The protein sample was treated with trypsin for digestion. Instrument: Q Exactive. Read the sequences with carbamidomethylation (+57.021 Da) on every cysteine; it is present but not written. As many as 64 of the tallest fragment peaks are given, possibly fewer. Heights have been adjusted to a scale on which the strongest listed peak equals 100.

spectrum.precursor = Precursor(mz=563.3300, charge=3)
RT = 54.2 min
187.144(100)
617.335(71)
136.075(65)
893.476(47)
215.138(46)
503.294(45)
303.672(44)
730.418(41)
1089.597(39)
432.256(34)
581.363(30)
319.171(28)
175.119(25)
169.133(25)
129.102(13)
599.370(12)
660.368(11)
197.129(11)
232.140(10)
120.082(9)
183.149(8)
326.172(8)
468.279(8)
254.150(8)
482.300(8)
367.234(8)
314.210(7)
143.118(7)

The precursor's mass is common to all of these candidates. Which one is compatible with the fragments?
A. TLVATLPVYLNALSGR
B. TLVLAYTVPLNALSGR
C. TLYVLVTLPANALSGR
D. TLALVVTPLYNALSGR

Option A: TLVATLPVYLNALSGR. Matched ions (b and y): 12 for A, 9 for B, 7 for C and 8 for D.

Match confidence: 99%
Peaks accounted for:
m/z 175.119: y1
m/z 232.140: y2
m/z 319.171: y3
m/z 432.256: y4
m/z 503.294: y5
m/z 617.335: y6
m/z 730.418: y7
m/z 893.476: y8
m/z 1089.597: y10
m/z 215.138: b2
m/z 314.210: b3
m/z 599.370: b6
m/z 197.129: b2-H2O
m/z 367.234: b4-H2O
m/z 468.279: b5-H2O
m/z 581.363: b6-H2O
m/z 187.144: a2
m/z 136.075: imm(Y)